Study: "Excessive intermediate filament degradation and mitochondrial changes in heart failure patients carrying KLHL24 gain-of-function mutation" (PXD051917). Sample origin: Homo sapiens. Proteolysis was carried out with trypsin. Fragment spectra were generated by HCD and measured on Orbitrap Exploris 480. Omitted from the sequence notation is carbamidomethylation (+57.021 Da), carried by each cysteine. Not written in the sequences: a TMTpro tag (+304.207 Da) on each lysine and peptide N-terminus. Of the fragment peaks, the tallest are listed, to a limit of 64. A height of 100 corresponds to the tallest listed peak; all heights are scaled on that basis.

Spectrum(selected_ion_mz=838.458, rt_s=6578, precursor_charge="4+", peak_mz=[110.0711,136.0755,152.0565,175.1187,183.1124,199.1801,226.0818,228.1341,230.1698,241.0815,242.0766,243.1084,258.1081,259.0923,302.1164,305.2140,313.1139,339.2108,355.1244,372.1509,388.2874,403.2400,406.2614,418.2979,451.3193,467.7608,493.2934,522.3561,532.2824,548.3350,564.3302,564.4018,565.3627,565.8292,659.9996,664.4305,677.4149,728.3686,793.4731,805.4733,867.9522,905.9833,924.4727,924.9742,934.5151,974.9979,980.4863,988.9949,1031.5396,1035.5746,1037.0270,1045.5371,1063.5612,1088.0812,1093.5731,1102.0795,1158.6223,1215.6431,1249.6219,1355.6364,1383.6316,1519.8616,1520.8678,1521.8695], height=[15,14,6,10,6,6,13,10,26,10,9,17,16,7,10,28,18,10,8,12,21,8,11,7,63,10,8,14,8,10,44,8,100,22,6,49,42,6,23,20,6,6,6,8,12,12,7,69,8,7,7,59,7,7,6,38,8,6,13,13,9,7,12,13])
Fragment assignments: 451.3193: y1 +K; 565.3627: y2 +N; 664.4305: y3 +V; 793.4731: y4 +E; 1035.5746: y6 +NQ; 406.2614: b1 +T; 493.2934: b2 +S; 564.3302: b3 +A; 677.4149: b4 +L; 805.4733: b5 +Q; 934.5151: b6 +E; 1063.5612: b7 +E; 1249.6219: b9 +AD; 924.4727: b14^2; 988.9949: b15^2 +E; 1045.5371: b16^2 +L; 1102.0795: b17^2 +L; 1158.6223: b18^2 +L; 1215.6431: b19^2 +N; 548.3350: y2-NH3; 565.8292: y7-H2O^2; 980.4863: b15-NH3^2; 1037.0270: b16-NH3^2; 1093.5731: b17-NH3^2; 228.1341: internal LN; 241.0815: internal EE-H2O; 243.1084: internal NQ; 258.1081: internal QE; 259.0923: internal EE; 372.1509: internal NQE; 305.2140: cleaved tag; 924.9742: b14^2 M+1
Best candidate: TSALQEEADSIQRNELLLNQEVNK (confidence 0.99)
Modified residues: only the fixed ones
Theoretical neutral mass: 3349.7975 Da
Share of listed intensity explained: 69%
Backbone bonds with an ion: 18 of 23
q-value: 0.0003
From protein: Nesprin-2 (SYNE2, Q8WXH0)
Protein's organism: Homo sapiens
Measured neutral mass: 3349.803 Da
Order not shown by the fragments: A8-D9, S10-N14